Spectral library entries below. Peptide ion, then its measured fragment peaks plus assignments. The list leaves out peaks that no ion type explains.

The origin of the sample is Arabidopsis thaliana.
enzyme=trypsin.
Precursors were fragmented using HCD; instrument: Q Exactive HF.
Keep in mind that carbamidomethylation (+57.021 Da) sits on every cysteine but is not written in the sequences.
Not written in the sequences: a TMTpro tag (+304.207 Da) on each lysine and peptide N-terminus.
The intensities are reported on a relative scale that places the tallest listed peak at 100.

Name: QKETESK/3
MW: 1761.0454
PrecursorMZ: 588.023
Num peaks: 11
305.215 69 tag ion
433.273 27 b1
451.320 100 y1
538.354 37 y2
582.018 8 prec-H2O+++
612.860 20 b5++
665.394 18 y6++
667.396 11 y3
750.440 12 y4-H2O
768.444 26 y4
897.497 12 y5
Probability: 0.99

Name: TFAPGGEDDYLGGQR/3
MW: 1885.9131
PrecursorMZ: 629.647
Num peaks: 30
101.071 11 Q immonium
102.056 35 E immonium
120.081 32 F immonium
136.076 71 Y immonium
155.082 30 PG internal
158.093 12 y1-NH3
159.077 17 GE-CO internal
175.119 48 y1
187.071 14 GE internal
212.103 25 PGG internal
245.077 11 ED internal
302.099 8 GED internal
305.214 26 tag ion
341.146 30 PGGE internal
360.198 8 y3
400.194 11 y4-NH3
406.262 48 b1
417.221 56 y4
456.172 13 PGGED internal
525.336 15 a2
530.305 32 y5
535.321 10 b2-H2O
553.332 70 b2
571.201 13 PGGEDD internal
596.373 25 a3
624.368 100 b3
693.368 38 y6
808.400 23 y7
923.422 21 y8
1166.506 28 y11
Probability: 0.99

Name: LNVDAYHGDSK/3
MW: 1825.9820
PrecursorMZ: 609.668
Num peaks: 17
110.072 100 H immonium
136.076 39 Y immonium
305.215 55 tag ion
390.305 8 a1
418.298 20 b1
424.234 14 y5++
451.320 39 y1
532.342 30 b2
538.353 20 y2
631.412 10 b3
653.379 7 y3
710.401 33 y4
746.438 43 b4
817.475 33 b5
847.466 10 y5
952.543 9 a6
980.536 12 b6
Probability: 0.99

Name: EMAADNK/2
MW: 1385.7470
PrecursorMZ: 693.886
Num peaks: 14
305.214 100 tag ion
406.263 17 a1
434.257 78 b1
451.320 96 y1
565.298 48 b2
565.363 75 y2
636.335 45 b3
679.377 15 a4
680.387 28 y3
707.371 28 b4
751.427 29 y4
822.393 49 b5
936.441 17 b6
953.506 25 y6
Probability: 0.90

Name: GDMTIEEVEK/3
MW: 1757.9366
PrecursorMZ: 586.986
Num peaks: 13
102.055 35 E immonium
305.214 17 tag ion
451.319 100 y1
477.263 21 b2
562.353 17 y2-H2O
580.362 48 y2
608.303 22 b3
679.429 12 y3
681.355 6 a4
691.334 30 b4-H2O
709.350 64 b4
822.434 15 b5
951.477 9 b6
Probability: 0.99

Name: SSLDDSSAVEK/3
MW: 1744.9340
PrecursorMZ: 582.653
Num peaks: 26
102.055 25 E immonium
143.118 12 AV-CO internal
171.113 5 AV internal
201.124 8 SL internal
203.066 5 DS internal
229.118 9 LD internal
231.061 14 DD internal
281.679 5 y2-H2O++
305.214 32 tag ion
392.246 14 b1
451.320 100 y1
461.267 8 b2-H2O
479.279 33 b2
562.352 15 y2-H2O
564.362 7 a3
580.362 71 y2
592.363 37 b3
634.335 16 y9++
679.431 26 y3
707.389 31 b4
750.467 6 y4
822.416 28 b5
891.436 11 b6-H2O
909.447 7 b6
978.468 23 b7-H2O
996.477 6 b7
Probability: 0.99